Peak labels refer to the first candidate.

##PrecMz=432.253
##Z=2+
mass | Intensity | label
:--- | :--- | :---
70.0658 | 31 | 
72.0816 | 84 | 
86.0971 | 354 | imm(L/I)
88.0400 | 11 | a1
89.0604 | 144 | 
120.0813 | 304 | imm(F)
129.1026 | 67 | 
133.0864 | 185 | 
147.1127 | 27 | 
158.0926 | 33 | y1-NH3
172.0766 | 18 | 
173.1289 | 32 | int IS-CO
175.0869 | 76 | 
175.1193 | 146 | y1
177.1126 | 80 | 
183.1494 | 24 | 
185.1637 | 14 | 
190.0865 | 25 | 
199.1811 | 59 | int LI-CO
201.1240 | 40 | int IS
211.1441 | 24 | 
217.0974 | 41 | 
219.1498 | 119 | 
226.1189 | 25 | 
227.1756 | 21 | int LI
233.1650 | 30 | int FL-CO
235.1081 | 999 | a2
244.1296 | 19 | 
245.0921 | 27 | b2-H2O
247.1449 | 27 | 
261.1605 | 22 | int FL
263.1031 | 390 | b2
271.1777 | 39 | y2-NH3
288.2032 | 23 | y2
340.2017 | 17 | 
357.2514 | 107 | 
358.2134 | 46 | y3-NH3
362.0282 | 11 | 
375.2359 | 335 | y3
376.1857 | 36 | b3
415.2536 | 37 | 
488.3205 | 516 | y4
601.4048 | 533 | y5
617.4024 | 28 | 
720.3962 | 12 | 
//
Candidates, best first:
- DFLISLR: 99%
Chemical formula: C40H66N10O11; Backbone bonds with an ion: 5 of 6; Protein: Importin N-terminal domain-containing protein (SMACR_02502, A0A8S8ZG42); Location: 1026-1032; Precursor neutral mass: 862.491 Da

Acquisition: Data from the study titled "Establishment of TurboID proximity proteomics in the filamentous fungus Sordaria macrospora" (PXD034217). Species sampled: Sordaria macrospora. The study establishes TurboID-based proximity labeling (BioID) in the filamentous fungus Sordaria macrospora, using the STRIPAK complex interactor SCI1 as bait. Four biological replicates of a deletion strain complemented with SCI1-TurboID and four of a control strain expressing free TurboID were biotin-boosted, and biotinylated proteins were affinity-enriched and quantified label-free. The protease used was trypsin. Mass spectrometer: Q Exactive HF. The peak lists were processed by MaxQuant, which moves fragments of known charge to their 1+ m/z.